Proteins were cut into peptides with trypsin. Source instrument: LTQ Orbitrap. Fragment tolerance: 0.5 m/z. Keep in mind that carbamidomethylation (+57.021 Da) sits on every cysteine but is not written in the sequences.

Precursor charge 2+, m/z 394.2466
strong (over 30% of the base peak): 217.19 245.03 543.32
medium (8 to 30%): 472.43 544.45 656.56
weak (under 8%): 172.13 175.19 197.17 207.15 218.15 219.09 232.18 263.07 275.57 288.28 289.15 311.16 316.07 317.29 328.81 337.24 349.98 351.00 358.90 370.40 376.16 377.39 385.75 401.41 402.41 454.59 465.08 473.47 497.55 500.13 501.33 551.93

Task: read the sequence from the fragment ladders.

A neutral mass of 786.479 Da follows from the precursor at m/z 394.2466 with charge 2+.

In the y series, reading runs from the C-terminus and begins at water plus a proton (19.018):
y1 175.19: +156.17 = R
y3 401.41: +226.22 = a mass that would fit E + P, or L/I + L/I
y4 472.43: +71.02 = A
y5 543.32: +70.89 = A
y6 656.56: +113.24 = L/I
Spacing between the final y ion and MH+: 130.93 = M

Take a proton (1.007) as the start and read the b series from the N-terminus:
b2 245.03: +244.02 = a mass that would fit D + E, or F + P, or L/I + M, or M(+15.99) + P
b3 316.07: +71.04 = A

These steps get as far as MLAA(226.22 Da)R, leaving the gaps open. L stands for leucine or isoleucine, which have the same mass.

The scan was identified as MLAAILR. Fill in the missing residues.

226.22 Da is IL, whose residues add up to 226.168.
The peptide's calculated mass is 786.479 Da.

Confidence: 98%
Marked peaks: y1+ = 175.19 | y3+ = 401.41 | y4+ = 472.43 | y5+ = 543.32 | y6+ = 656.56 | y6++ = 328.81 | b2+ = 245.03 | b3+ = 316.07 | a2+ = 217.19 | y3+ 13C = 402.41 | y4+ 13C = 473.47 | y5+ 13C = 544.45